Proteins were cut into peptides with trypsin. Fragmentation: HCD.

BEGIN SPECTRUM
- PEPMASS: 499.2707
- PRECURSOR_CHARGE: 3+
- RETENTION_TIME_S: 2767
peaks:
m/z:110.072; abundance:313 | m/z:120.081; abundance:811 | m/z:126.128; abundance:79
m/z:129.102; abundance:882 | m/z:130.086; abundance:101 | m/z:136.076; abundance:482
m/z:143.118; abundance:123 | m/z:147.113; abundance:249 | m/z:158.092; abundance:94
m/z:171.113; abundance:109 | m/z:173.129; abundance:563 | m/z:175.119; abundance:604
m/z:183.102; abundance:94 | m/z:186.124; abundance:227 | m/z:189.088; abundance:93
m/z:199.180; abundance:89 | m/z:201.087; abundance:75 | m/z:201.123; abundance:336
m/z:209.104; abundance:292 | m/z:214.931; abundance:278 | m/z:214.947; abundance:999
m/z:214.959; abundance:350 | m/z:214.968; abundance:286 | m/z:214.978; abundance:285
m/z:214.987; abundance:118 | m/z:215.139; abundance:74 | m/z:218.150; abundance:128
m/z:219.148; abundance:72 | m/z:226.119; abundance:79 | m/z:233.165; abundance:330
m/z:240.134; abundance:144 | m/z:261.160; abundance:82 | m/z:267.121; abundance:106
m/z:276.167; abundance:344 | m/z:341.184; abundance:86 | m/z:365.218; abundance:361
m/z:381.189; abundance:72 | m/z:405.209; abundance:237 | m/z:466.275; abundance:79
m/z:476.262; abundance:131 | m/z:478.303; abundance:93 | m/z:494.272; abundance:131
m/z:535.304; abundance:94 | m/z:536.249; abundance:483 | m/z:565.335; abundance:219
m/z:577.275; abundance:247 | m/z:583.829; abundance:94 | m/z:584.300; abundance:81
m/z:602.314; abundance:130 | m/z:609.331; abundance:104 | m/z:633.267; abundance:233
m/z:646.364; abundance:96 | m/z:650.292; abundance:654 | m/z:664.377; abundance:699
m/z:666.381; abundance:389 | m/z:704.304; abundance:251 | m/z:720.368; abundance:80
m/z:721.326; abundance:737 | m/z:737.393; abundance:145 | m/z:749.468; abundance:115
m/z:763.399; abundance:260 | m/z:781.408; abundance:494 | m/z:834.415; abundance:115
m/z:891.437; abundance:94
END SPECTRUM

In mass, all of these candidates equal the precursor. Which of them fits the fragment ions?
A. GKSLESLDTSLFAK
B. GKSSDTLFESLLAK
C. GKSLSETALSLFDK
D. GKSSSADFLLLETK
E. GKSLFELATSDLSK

Option: A; peptide: GKSLESLDTSLFAK. The b and y ion matches total 9 for A, 3 for B, 4 for C, 2 for D and 2 for E.

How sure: 99%
What each peak is:
147.11  y(1)
218.15  y(2)
365.22  y(3)
478.30  y(4)
565.34  y(5)
666.38  y(6)
781.41  y(7)
186.12  b(2)
602.31  b(6)
129.10  y(1)-H2O
130.09  y(1)-NH3
201.12  y(2)-NH3
763.40  y(7)-H2O
584.30  b(6)-H2O
120.08  immonium F